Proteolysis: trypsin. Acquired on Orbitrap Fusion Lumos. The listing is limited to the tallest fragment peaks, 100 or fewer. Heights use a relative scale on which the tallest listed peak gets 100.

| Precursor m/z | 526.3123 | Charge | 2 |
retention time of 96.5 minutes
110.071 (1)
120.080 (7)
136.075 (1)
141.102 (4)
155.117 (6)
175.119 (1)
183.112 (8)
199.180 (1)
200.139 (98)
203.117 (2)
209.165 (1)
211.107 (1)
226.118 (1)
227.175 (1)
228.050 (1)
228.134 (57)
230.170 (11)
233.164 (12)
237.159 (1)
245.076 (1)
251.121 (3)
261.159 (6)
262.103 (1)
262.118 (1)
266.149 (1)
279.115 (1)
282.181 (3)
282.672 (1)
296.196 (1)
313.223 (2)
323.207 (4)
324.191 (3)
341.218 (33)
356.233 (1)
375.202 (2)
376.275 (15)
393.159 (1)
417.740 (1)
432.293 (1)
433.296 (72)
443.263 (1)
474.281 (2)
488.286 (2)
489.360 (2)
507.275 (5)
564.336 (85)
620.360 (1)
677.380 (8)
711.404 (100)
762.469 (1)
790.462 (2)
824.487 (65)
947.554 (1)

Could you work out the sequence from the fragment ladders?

A precursor at m/z 526.3123 with charge 2+ means a neutral mass of 1050.610 Da.

y-ion series, C-terminus onward, starting at 19.018 (water plus a proton):
y1 376.275: +357.257 = K(+229.16)
y2 433.296: +57.021 = G
y3 564.336: +131.040 = M
y4 711.404: +147.068 = F
y5 824.487: +113.083 = L/I
MH+ exceeds the last y ion by 227.13, corresponding to maybe A + R, or L/I + N, or Q + V; order not shown

b ladder, read from the N-terminal end, beginning with a proton (1.007):
b2 228.134: +227.127 = maybe A + R, or L/I + N, or Q + V; order not shown
b3 341.218: +113.084 = L/I
b4 488.286: +147.068 = F
Last b -> MH+ - H2O (whole peptide): 545.32 = an unread stretch

These singly charged ions give only part of the sequence: [gap 227.127]LFMGK(tmt). I and L are not distinguished.

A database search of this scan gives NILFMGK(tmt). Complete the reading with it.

227.127 Da is NI, whose residues add up to 227.127.
Whole peptide: calculated 1050.610 Da, measured 1050.610.

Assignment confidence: almost certain, 98%
Fragment ions: F immonium = 120.08, int IL-CO = 199.18, a2 = 200.14, b2-NH3 = 211.11, int IL = 227.18, b2 = 228.13, whole tag = 230.17, int LF-CO = 233.16, int FM-CO = 251.12, int LF = 261.16, int FM = 279.12, a3 = 313.22, b3-H2O = 323.21, b3-NH3 = 324.19, b3 = 341.22, y1 = 376.28, y2 = 433.30, b4 = 488.29, y3 = 564.34, y4 = 711.40, y5 = 824.49